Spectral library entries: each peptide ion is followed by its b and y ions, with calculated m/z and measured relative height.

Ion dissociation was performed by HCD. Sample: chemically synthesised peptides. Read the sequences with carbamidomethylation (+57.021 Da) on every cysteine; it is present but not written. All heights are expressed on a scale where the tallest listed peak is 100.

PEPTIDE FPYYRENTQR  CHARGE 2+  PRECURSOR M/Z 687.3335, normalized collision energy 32
175.119(100) "y1"
613.799(46) "y9(2+)"
1199.548(39) "b9"
647.311(37) "y5"
518.268(32) "y4"
245.128(26) "b2"
1071.489(17) "b8"
483.741(16) "y7(2+)"
856.399(15) "b6"
727.356(13) "b5"
303.178(12) "y2"
408.192(12) "b3"
404.225(11) "y3"
565.273(9) "y8(2+)"
970.442(8) "b7"
966.475(7) "y7"
536.248(6) "b8(2+)"
402.210(5) "y6(2+)"
600.278(5) "b9(2+)"
803.412(4) "y6"

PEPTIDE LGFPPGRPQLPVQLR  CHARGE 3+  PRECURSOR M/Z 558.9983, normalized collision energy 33
679.407(100) "y12(2+)"
630.880(97) "y11(2+)"
781.452(22) "y14(2+)"
752.941(7) "y13(2+)"
171.113(5) "b2"
175.119(5) "y1"
612.383(5) "y5"
950.578(5) "y8"
582.354(4) "y10(2+)"
318.181(3) "b3"
306.695(1) "y5(2+)"

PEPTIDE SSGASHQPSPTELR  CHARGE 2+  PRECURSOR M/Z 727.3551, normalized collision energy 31
799.431(100) "y7"
655.279(46) "b7"
927.489(21) "y8"
527.221(16) "b6"
288.203(13) "y2"
532.778(9) "y9(2+)"
576.294(7) "y10(2+)"
615.346(6) "y5"
640.323(6) "y12(2+)"
1064.548(6) "y9"
175.119(5) "y1"
702.378(4) "y6"
1151.580(4) "y10"
1166.507(4) "b12"
839.364(3) "b9"
232.093(2) "b3"
683.839(2) "y13(2+)"
1279.591(2) "b13"

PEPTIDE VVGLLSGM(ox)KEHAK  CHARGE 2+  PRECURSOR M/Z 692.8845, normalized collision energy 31
593.816(100) "y11(2+)"
903.435(87) "y8"
256.166(84) "b3"
1016.519(58) "y9"
1186.625(47) "y11"
643.350(43) "y12(2+)"
369.250(42) "b4"
199.144(40) "b2"
816.403(30) "y7"
355.209(23) "y3"
508.763(21) "y9(2+)"
218.150(20) "y2"
565.305(14) "y10(2+)"
619.832(14) "b12(2+)"
147.113(13) "y1"
482.334(12) "b5"
484.251(12) "y4"
612.346(9) "y5"
452.221(8) "y8(2+)"
584.313(8) "b11(2+)"
1167.619(8) "b11"
1030.560(7) "b10"
1238.656(4) "b12"
759.382(3) "y6"
773.423(3) "b8"